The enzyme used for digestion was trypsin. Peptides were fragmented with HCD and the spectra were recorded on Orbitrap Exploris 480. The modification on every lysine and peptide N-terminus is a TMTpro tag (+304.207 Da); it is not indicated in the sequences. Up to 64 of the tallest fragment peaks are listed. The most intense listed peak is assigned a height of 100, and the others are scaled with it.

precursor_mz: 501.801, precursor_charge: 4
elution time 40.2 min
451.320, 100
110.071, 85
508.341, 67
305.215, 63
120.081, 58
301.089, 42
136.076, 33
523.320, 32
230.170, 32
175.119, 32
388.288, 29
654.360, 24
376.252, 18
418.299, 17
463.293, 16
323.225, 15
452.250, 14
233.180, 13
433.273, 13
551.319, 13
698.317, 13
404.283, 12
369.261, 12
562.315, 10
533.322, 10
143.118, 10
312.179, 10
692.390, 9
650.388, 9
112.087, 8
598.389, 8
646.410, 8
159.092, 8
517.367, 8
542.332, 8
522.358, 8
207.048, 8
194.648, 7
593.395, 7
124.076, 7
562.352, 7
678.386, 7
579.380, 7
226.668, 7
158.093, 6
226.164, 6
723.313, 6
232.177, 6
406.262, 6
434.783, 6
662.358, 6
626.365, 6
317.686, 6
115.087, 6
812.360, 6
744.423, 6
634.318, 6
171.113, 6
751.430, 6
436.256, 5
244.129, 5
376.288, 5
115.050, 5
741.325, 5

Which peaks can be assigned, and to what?
y1 (451.320) | y1++ (226.164) | y2 (508.341) | b1++ (369.261) | b2++ (434.783) | b3++ (463.293) | b8++ (692.390) | b6-H2O++ (626.365) | Imm-W (159.092) | intact tag (305.215)

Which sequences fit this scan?
#1 KMGWTGGGLGK, almost certain, 99%